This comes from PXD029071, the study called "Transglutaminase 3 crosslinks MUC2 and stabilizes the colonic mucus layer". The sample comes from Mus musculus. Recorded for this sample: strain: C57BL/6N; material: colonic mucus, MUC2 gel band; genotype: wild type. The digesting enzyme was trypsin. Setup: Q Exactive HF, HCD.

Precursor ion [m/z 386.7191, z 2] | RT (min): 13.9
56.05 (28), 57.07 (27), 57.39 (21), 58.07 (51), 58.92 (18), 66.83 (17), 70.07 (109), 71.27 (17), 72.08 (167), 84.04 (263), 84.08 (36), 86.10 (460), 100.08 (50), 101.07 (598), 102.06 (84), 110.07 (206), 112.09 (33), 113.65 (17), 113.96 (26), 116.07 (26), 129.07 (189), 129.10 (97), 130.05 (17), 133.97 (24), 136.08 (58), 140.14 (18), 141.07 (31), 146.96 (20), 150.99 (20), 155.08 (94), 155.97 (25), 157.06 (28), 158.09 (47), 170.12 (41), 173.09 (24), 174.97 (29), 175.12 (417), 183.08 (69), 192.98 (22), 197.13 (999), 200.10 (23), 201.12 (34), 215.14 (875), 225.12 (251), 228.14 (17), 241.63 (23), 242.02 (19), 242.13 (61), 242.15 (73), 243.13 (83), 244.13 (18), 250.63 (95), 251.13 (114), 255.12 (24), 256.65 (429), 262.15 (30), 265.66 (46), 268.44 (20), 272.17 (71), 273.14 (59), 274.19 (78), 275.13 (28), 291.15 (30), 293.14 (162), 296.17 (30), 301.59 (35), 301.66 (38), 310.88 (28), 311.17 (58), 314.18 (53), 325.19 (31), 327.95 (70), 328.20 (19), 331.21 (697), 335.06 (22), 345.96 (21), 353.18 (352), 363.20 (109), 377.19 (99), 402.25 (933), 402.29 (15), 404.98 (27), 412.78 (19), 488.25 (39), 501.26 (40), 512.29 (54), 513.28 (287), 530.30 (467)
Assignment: EIQAGVR, confident
Mods: none
Formula: C32H57N11O11
Bonds covered: 5 of 6
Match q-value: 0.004
Peak assignments: 72.08 (imm(V)), 84.04 (imm(E-H2O)), 86.10 (imm(L/I)), 101.07 (imm(Q)), 102.06 (a1), 112.09 (imm(R-NH3)), 129.07 (AG internal), 158.09 (y1-NH3), 175.12 (y1), 200.10 (QA internal), 215.14 (a2), 225.12 (b2-H2O), 242.15 (IQ internal), 243.13 (b2), 265.66 (y5++), 274.19 (y2), 314.18 (y3-NH3), 331.21 (y3), 353.18 (b3-H2O), 402.25 (y4), 513.28 (y5-NH3), 530.30 (y5)